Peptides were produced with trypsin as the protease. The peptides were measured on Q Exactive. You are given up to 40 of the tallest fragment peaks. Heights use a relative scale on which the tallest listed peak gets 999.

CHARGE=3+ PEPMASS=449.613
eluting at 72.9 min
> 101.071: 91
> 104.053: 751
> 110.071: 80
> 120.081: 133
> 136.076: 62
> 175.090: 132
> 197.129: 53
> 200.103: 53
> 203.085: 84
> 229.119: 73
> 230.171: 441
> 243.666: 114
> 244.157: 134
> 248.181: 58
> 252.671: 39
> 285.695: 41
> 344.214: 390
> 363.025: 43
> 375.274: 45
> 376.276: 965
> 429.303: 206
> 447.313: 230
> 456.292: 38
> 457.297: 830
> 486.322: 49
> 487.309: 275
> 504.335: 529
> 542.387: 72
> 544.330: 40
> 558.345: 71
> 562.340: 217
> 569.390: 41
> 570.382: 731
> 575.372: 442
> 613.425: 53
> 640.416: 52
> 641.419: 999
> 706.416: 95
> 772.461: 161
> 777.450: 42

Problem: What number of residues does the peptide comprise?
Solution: The peptide is 8 residues long.

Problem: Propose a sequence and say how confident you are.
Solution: [TMT6plex]-NLLAMAQK[TMT6plex]
Posterior probability: 99%

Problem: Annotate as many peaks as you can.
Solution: 376.276: y(1), 504.335: y(2), 252.671: y(2)++, 575.372: y(3), 706.416: y(4), 777.450: y(5), 344.214: b(1), 457.297: b(2), 570.382: b(3), 641.419: b(4), 772.461: b(5), 486.322: y(2)-H2O, 487.309: y(2)-NH3, 244.157: y(2)-NH3++, 558.345: y(3)-NH3, 429.303: a(2), 542.387: a(3), 613.425: a(4), 175.090: int(AM-CO), 200.103: int(AQ), 203.085: int(AM), 101.071: imm Q, 104.053: imm M, 230.171: intact tag

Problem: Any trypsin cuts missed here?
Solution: It has none.

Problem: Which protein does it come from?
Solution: C4a anaphylatoxin (LOC481722, A0A8P0PB17), residues 1370 to 1377 (other genes whose proteins hold it: 1).

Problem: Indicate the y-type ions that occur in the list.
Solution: y1, y2, y3, y4 and y5.